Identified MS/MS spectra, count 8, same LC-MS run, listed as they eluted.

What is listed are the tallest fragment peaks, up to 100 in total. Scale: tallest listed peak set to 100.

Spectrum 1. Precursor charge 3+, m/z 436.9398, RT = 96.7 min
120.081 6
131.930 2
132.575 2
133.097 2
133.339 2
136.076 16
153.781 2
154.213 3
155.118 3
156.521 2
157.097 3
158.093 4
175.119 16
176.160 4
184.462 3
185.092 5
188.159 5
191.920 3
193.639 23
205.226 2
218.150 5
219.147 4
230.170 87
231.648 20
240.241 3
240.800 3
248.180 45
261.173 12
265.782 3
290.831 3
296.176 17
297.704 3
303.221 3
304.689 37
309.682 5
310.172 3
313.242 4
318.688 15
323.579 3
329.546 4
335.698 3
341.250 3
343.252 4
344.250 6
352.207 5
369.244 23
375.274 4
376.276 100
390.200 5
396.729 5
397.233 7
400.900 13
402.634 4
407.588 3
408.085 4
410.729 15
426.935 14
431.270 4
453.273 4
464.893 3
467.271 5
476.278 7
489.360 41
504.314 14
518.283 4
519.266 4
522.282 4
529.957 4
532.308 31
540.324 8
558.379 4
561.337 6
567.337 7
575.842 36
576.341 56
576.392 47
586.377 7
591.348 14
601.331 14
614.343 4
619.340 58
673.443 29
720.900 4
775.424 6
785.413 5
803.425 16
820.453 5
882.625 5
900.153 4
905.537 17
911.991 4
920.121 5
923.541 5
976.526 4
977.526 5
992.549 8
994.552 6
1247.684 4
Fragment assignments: 136.076 imm(Y) | 193.639 b(1)²⁺ | 230.170 whole tag | 309.682 b(3)-H2O²⁺ | 310.172 b(3)-NH3²⁺ | 318.688 b(3)²⁺ | 376.276 y(1) | 410.729 b(5)²⁺ | 467.271 b(6)²⁺ | 489.360 y(2) | 532.308 b(2)-NH3 | 558.379 y(3)-H2O | 576.392 y(3) | 619.340 b(3)-NH3 | 673.443 y(4) | 803.425 b(5)-NH3 | 820.453 b(5) | 905.537 y(6)-H2O | 923.541 y(6)
Suggested sequence: [TMT6plex]-RYSPSLK[TMT6plex] (highly likely, 85%); or [TMT6plex]-RSYPSLK[TMT6plex] (less likely, 10%)
The evidence is split between these peptides.
Calculated monoisotopic mass: 1307.7967 Da | Precursor error: +0.7 ppm | Bond coverage: 5 of 6

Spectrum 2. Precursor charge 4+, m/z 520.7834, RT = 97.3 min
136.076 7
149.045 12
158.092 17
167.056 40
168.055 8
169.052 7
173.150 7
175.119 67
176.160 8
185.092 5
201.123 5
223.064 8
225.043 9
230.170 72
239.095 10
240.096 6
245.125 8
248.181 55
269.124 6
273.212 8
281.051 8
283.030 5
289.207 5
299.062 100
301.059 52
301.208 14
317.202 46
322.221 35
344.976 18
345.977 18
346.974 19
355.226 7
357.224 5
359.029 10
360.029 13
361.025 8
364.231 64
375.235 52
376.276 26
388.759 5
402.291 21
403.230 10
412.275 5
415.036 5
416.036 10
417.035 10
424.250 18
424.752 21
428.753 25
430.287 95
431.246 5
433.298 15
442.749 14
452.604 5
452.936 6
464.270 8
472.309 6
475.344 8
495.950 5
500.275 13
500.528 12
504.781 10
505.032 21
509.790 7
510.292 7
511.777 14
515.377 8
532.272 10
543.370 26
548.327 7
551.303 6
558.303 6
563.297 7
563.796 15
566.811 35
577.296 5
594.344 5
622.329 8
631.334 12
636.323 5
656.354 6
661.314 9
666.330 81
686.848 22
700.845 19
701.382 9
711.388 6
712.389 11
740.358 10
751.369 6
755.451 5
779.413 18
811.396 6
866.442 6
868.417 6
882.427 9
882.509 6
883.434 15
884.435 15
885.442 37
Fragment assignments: 158.092 y(1)-NH3 | 175.119 y(1) | 230.170 whole tag | 289.207 a(1) | 317.202 b(1) | 402.291 a(2) | 403.230 y(3) | 412.275 b(2)-H2O | 430.287 b(2) | 504.781 precursor-CH4SO⁴⁺ | 505.032 precursor-CH4SO⁴⁺ iso1 | 509.790 y(6)²⁺ | 510.292 y(6)²⁺ iso1 | 515.377 a(3) | 532.272 y(4) | 543.370 b(3) | 558.303 y(7)-NH3²⁺ | 566.811 y(7)²⁺ | 622.329 y(8)-H2O²⁺ | 631.334 y(8)²⁺ | 661.314 y(5) | 686.848 y(9)-H2O²⁺ | 755.451 b(5)-CH4SO
Suggested sequence: [TMT6plex]-SLIM[Oxidation]EENK[TMT6plex]EEVER (highly likely, 90%)
Calculated monoisotopic mass: 2079.0924 Da | Precursor error: +5.8 ppm | Bond coverage: 10 of 12

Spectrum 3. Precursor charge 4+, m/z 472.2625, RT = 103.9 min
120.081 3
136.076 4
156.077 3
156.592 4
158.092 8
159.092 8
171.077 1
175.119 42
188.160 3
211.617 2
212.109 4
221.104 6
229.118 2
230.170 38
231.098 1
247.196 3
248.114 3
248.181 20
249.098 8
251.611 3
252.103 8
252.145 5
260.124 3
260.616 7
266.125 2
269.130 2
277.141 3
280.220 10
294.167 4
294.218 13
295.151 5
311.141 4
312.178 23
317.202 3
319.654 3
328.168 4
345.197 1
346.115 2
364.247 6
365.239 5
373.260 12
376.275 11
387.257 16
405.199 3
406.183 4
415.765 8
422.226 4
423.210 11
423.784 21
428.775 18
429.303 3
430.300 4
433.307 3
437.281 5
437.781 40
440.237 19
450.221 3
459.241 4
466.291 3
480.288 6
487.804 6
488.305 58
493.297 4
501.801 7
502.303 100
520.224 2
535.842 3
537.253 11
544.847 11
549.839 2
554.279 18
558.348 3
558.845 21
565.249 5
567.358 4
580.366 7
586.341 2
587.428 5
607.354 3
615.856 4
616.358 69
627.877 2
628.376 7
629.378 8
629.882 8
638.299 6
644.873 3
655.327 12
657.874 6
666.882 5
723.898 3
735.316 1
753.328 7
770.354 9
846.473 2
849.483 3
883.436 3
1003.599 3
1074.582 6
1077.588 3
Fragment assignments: 156.592 y(2)²⁺ | 158.092 y(1)-NH3 | 159.092 imm(W) | 175.119 y(1) | 212.109 y(3)-NH3²⁺ | 229.118 int(LD) | 230.170 whole tag | 231.098 int(TE) | 266.125 int(QH) | 269.130 y(4)-NH3²⁺ | 294.167 y(2)-H2O | 294.218 b(1)²⁺ | 295.151 y(7)³⁺ | 312.178 y(2) | 319.654 y(5)-NH3²⁺ | 328.168 y(5)²⁺ | 387.257 b(2)²⁺ | 422.226 y(3)-H2O | 423.210 y(3)-NH3 | 428.775 b(3)-H2O²⁺ | 437.781 b(3)²⁺ | 440.237 y(3) | 493.297 b(4)-H2O²⁺ | 502.303 b(4)²⁺ | 537.253 y(4)-NH3 | 549.839 b(5)-H2O²⁺ | 554.279 y(4) | 558.845 b(5)²⁺ | 587.428 b(1) | 607.354 b(6)-H2O²⁺ | 616.358 b(6)²⁺ | 638.299 y(5)-NH3 | 655.327 y(5) | 657.874 b(7)-H2O²⁺ | 666.882 b(7)²⁺ | 723.898 b(8)²⁺ | 753.328 y(6)-NH3 | 770.354 y(6) | 883.436 y(7) | 1003.599 b(4)
Suggested sequence: [TMT6plex]-K[TMT6plex]WTELDTNQHR (almost certain, 99%)
Calculated monoisotopic mass: 1885.0212 Da | Precursor error: -0.2 ppm | Bond coverage: 10 of 10

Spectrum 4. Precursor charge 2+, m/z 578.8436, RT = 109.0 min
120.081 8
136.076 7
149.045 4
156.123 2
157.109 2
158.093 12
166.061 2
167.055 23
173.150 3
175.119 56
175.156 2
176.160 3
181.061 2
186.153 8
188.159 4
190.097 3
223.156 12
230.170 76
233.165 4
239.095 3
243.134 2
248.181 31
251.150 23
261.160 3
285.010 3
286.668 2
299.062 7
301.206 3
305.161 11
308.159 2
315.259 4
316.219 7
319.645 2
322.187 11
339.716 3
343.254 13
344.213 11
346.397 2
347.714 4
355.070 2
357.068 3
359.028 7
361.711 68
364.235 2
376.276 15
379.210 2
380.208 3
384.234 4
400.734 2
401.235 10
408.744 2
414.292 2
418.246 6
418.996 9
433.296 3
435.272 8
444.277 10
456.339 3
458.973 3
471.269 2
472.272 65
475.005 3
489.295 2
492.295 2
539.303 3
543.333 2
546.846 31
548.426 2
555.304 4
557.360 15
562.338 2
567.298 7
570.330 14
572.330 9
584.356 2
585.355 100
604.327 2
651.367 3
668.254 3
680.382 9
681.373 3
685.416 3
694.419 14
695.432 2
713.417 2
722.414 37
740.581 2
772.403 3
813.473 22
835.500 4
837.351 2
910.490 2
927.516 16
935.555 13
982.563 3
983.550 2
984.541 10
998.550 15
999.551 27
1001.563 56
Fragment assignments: 120.081 imm(F) | 157.109 y(1)-H2O | 158.093 y(1)-NH3 | 175.119 y(1) | 223.156 int(IH-CO) | 230.170 whole tag | 233.165 int(IF-CO) | 251.150 int(IH) | 261.160 int(IF) | 286.668 y(4)²⁺ | 305.161 y(2)-NH3 | 316.219 a(1) | 322.187 y(2) | 344.213 b(1) | 361.711 b(5)²⁺ | 364.235 int(IHI) | 379.210 int(GAIH) | 401.235 b(2) | 435.272 y(3) | 444.277 a(3) | 472.272 b(3) | 555.304 y(4)-NH3 | 557.360 a(4) | 570.330 precursor-NH3²⁺ | 572.330 y(4) | 585.355 b(4) | 685.416 y(5) | 694.419 a(5) | 722.414 b(5) | 813.473 y(7) | 835.500 b(6) | 982.563 b(7)
Suggested sequence: [TMT6plex]-NGAIHIFR (almost certain, 99%)
Calculated monoisotopic mass: 1155.6716 Da | Precursor error: +0.9 ppm | Bond coverage: 7 of 7

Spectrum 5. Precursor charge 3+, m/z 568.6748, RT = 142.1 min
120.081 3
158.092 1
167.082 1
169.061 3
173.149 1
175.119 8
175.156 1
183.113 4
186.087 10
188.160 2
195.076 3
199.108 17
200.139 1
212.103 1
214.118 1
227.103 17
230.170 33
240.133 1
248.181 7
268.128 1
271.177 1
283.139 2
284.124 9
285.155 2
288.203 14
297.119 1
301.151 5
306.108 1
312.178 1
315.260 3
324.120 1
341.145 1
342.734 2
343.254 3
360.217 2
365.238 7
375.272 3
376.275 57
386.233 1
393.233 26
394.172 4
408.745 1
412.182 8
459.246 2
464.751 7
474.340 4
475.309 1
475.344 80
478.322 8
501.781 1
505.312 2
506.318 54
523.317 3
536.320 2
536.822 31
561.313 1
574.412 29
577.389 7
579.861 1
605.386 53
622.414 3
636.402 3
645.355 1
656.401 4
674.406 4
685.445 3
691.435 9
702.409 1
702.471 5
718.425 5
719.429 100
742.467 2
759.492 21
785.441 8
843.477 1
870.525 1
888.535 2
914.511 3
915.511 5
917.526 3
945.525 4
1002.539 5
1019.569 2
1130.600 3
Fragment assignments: 158.092 int(GQ-CO) | 186.087 int(GQ) | 199.108 int(PE-CO) | 212.103 int(NP) | 214.118 int(VN) | 227.103 int(PE) | 230.170 whole tag | 284.124 int(PEG) | 285.155 int(GQV) | 341.145 int(NPE) | 365.238 a(1) | 376.275 y(1) | 393.233 b(1) | 412.182 int(PEGQ) | 475.344 y(2) | 478.322 a(2) | 506.318 b(2) | 574.412 y(3) | 577.389 a(3) | 605.386 b(3) | 656.401 y(10)²⁺ | 685.445 y(4)-NH3 | 691.435 a(4) | 702.409 b(4)-NH3 | 702.471 y(4) | 719.429 b(4) | 742.467 y(5)-NH3 | 759.492 y(5) | 870.525 y(6)-H2O | 888.535 y(6) | 917.526 a(6) | 945.525 b(6) | 1002.539 b(7) | 1130.600 b(8)
Suggested sequence: [TMT6plex]-YLVNPEGQVVK[TMT6plex] (almost certain, 99%)
Calculated monoisotopic mass: 1703.0024 Da | Precursor error: +0.1 ppm | Bond coverage: 10 of 10

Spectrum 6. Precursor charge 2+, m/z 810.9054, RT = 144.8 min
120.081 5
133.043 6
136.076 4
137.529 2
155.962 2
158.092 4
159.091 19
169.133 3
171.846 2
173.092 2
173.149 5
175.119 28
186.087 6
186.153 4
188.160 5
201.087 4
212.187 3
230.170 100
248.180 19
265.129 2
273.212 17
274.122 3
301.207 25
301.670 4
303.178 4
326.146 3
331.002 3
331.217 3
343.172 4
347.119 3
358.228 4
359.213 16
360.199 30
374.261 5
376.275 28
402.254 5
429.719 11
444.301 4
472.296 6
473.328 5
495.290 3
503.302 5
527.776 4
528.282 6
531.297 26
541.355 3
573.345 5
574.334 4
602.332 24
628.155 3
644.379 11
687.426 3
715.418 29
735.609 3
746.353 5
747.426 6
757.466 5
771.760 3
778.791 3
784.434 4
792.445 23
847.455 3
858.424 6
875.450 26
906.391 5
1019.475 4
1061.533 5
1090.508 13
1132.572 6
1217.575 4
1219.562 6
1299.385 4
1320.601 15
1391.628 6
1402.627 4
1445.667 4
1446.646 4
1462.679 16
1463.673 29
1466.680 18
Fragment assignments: 133.043 imm(C(cam)) | 158.092 y(1)-NH3 | 159.091 imm(W) | 173.092 int(EA-CO) | 175.119 y(1) | 186.087 int(GQ) | 201.087 int(EA) | 230.170 whole tag | 273.212 a(1) | 274.122 int(LC[Carbamidomethyl]) | 301.207 b(1) | 303.178 y(2) | 343.172 y(3)-NH3 | 347.119 int(C[Carbamidomethyl]W) | 360.199 y(3) | 374.261 a(2) | 402.254 b(2) | 503.302 a(3) | 531.297 b(3) | 602.332 b(4) | 687.426 a(5) | 715.418 b(5) | 746.353 y(6) | 847.455 a(6) | 875.450 b(6) | 906.391 y(7) | 1019.475 y(8) | 1061.533 b(7) | 1090.508 y(9) | 1132.572 b(8) | 1219.562 y(10) | 1320.601 y(11)
Suggested sequence: [TMT6plex]-ATEALC[Carbamidomethyl]WAEGQR (almost certain, 99%)
Calculated monoisotopic mass: 1619.7929 Da | Precursor error: +2.1 ppm | Bond coverage: 11 of 11
Apparently also in the isolation window: [TMT6plex]-EITALAPSTMK[TMT6plex] (2+), giving 376.275 y(1) | 472.296 b(2) | 573.345 b(3) | 644.379 b(4) | 757.466 b(5) | 792.445 y(5)

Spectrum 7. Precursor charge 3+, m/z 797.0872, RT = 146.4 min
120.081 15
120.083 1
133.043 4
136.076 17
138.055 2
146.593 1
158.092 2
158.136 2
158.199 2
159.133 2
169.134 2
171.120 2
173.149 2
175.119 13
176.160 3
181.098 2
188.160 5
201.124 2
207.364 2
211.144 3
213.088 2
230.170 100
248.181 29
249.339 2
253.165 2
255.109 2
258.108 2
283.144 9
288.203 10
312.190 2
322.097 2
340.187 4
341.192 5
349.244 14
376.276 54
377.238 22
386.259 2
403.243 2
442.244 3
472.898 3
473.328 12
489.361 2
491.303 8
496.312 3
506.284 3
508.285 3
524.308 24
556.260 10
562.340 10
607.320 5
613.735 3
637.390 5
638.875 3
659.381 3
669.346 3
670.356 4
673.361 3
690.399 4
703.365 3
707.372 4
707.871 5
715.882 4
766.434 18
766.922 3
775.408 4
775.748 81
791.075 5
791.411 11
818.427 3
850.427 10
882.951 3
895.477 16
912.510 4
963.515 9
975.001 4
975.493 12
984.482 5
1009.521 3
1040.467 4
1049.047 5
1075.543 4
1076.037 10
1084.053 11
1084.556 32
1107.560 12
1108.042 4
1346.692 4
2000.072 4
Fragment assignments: 120.081 imm(F) | 133.043 imm(C(cam)) | 230.170 whole tag | 349.244 a(1) | 376.276 y(1) | 377.238 b(1) | 491.303 y(2) | 496.312 a(2) | 524.308 b(2) | 562.340 y(3) | 637.390 b(3) | 690.399 y(4) | 766.434 b(4) | 775.748 precursor-CH4SO³⁺ | 791.075 precursor-H2O³⁺ | 791.411 precursor-NH3³⁺ | 850.427 y(5) | 895.477 b(5) | 963.515 y(6)
Suggested sequence: [TMT6plex]-FFIEEM[Oxidation]IRDLC[Carbamidomethyl]QADK[TMT6plex] (highly likely, 90%)
Calculated monoisotopic mass: 2388.2223 Da | Precursor error: +7.3 ppm | Bond coverage: 11 of 14

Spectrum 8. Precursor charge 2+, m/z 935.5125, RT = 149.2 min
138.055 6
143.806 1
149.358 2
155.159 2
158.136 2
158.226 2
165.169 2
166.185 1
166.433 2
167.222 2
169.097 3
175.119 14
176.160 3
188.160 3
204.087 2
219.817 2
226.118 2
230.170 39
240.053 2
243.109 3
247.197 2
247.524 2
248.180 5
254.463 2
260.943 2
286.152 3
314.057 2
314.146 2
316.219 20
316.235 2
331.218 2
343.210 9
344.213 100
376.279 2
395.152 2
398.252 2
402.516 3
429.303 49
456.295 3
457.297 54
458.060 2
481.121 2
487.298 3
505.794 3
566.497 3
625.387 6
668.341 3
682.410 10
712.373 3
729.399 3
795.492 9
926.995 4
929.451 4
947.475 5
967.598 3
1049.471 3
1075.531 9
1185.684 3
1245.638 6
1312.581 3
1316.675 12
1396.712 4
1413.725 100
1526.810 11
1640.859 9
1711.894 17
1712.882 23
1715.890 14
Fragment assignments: 169.097 int(PA) | 175.119 y(1) | 226.118 int(PAG) | 230.170 whole tag | 243.109 int(NQ) | 286.152 y(2)-NH3 | 314.146 int(NQA) | 316.219 a(1) | 344.213 b(1) | 398.252 y(3)-H2O | 429.303 a(2) | 457.297 b(2) | 487.298 y(4) | 625.387 b(4) | 682.410 b(5) | 712.373 y(6)-NH3 | 729.399 y(6) | 795.492 b(6) | 926.995 precursor-NH3²⁺ | 947.475 y(8) | 1075.531 y(9) | 1245.638 y(11) | 1316.675 y(12) | 1396.712 y(13)-NH3 | 1413.725 y(13) | 1526.810 y(14)
Suggested sequence: [TMT6plex]-NIPAGLQSMNQALQR (almost certain, 99%)
Calculated monoisotopic mass: 1869.0094 Da | Precursor error: +0.6 ppm | Bond coverage: 10 of 14

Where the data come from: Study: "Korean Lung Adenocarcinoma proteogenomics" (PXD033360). The sample was prepared from Homo sapiens. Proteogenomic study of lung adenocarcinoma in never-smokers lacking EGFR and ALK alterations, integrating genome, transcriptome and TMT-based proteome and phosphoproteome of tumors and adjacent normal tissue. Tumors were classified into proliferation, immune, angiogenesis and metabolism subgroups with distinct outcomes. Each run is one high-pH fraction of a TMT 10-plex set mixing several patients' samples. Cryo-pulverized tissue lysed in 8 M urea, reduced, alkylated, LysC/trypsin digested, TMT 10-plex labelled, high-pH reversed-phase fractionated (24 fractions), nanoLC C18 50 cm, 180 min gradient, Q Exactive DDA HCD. Conditions of this sample: material: lung tissue; clinical group: never-smoker lung adenocarcinoma without EGFR or ALK alteration; extract: tryptic peptides, high-pH reversed-phase fraction, global proteome; fraction: 9. Proteins were cut into peptides with trypsin. Acquisition details: instrument Q Exactive, fragmentation HCD.